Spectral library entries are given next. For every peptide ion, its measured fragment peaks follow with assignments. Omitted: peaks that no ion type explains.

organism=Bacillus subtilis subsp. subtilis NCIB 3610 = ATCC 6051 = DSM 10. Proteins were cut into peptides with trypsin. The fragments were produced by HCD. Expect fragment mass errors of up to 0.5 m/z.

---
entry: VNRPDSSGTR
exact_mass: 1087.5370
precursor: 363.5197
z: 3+
mz: [254.3, 276.2, 333.1, 370.2, 420.2, 421.2, 438.4, 495.4, 507.2, 582.2, 622.3, 719.3, 720.2]
height: [0.14, 0.05, 0.15, 0.02, 0.09, 0.03, 0.14, 1.00, 0.17, 0.06, 0.04, 0.12, 0.05]
assignment: ["y5^2+", "y2", "y3", "b3", "y4", "y4 iso1", "y8^2+", "y9^2+", "y5", "b5", "y6", "y7", "y7 iso1"]
Match confidence: 99%

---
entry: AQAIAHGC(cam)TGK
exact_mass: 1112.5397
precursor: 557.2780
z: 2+
mz: [204.2, 243.2, 271.2, 330.1, 365.7, 422.3, 457.9, 465.1, 522.2, 523.1, 548.3, 659.2, 730.4, 843.4, 914.4, 915.4]
height: [0.48, 0.15, 0.87, 0.21, 0.13, 0.15, 0.37, 0.14, 0.83, 0.14, 0.21, 0.51, 1.00, 0.43, 0.84, 0.22]
assignment: ["y2", "a3", "b3", "y6^2+", "y7^2+", "y8^2+", "y9^2+", "y4", "y5", "y5 iso1", "precursor-H2O^2+", "y6", "y7", "y8", "y9", "y9 iso1"]
Match confidence: 99%

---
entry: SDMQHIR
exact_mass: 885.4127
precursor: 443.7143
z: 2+
mz: [203.1, 288.1, 316.1, 334.1, 342.8, 400.3, 408.2, 425.3, 435.0, 536.2, 537.3, 553.3, 554.2, 571.2, 599.1, 684.3, 685.3, 799.3]
height: [0.31, 0.49, 0.07, 0.13, 0.58, 0.33, 0.09, 1.00, 0.50, 0.20, 0.05, 0.76, 0.14, 0.07, 0.08, 0.60, 0.14, 0.14]
assignment: ["b2", "y2", "b3-H2O", "b3", "y5^2+", "y6^2+", "y3-NH3", "y3", "precursor-H2O^2+", "y4-NH3", "y4-NH3 iso1", "y4", "y4 iso1", "a5", "b5", "y5", "y5 iso1", "y6"]
Match confidence: 99%

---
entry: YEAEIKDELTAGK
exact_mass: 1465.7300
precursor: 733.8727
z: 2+
mz: [204.1, 265.1, 275.1, 293.1, 358.2, 364.2, 376.2, 377.1, 431.3, 488.0, 489.3, 493.1, 587.6, 618.3, 861.3, 862.5, 974.5, 975.6, 978.3, 1103.5, 1174.6]
height: [0.51, 0.93, 0.41, 1.00, 0.14, 0.37, 0.30, 0.08, 0.09, 0.11, 0.15, 0.27, 0.47, 0.19, 0.49, 0.10, 0.21, 0.09, 0.07, 0.10, 0.24]
assignment: ["y2", "a2", "y3", "b2", "y4-H2O or y7-H2O^2+", "b3", "y4", "y4 iso1", "y8^2+", "y9^2+", "y5", "b4", "y11^2+", "y6", "y8", "y8 iso1", "y9", "y9 iso1", "b8", "y10", "y11"]
Match confidence: 99%